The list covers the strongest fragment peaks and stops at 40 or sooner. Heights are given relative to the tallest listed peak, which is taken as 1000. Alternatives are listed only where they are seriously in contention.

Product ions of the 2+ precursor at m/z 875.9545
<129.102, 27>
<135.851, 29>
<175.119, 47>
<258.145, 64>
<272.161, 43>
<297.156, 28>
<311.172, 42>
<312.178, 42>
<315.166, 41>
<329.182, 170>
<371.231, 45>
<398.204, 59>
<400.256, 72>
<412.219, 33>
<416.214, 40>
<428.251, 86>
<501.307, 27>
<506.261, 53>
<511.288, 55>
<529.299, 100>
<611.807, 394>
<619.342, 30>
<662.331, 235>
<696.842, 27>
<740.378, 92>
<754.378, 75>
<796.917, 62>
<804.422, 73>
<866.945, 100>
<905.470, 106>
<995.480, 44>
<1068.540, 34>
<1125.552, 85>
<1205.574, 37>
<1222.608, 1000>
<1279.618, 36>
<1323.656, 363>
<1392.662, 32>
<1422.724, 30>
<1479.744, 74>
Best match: SAIGVTPGYTGQLGHHR, 0.99
Mods: none | Formula: C76H119N25O23 | Calculated mass: 1749.8911 Da | Precursor error: +1.9 ppm | Backbone bonds with an ion: 13 of 16 | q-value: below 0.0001
Marked peaks: 1222.608 is y11 | 611.807 is y11 2+ | 1323.656 is y12 | 662.331 is y12 2+ | 329.182 is b4 | 905.470 is y8 | 529.299 is b6 | 866.945 is p-H2O 2+ | 740.378 is y14 2+ | 428.251 is b5 | 1125.552 is y10 | 1479.744 is y14 | 804.422 is y7 | 400.256 is a5 | 258.145 is internal-GVT | 796.917 is y15 2+ | 511.288 is b6-H2O | 506.261 is y4 | 175.119 is y1 | 371.231 is internal-IGVT | 272.161 is b3 | 312.178 is y2 | 311.172 is b4-H2O | 1205.574 is y11-NH3 | 1068.540 is y9 | 1422.724 is y13 | 619.342 is y5 | 501.307 is a6

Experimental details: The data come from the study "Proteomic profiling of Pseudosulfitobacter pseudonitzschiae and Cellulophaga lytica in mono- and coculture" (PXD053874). The study covers Cellulophaga lytica and Pseudosulfitobacter pseudonitzschiae. Experimental condition: material: cells from agar colonies; medium: RMAR agar (1.2% agar). Protease: trypsin. Acquisition: HCD on Orbitrap Exploris 480.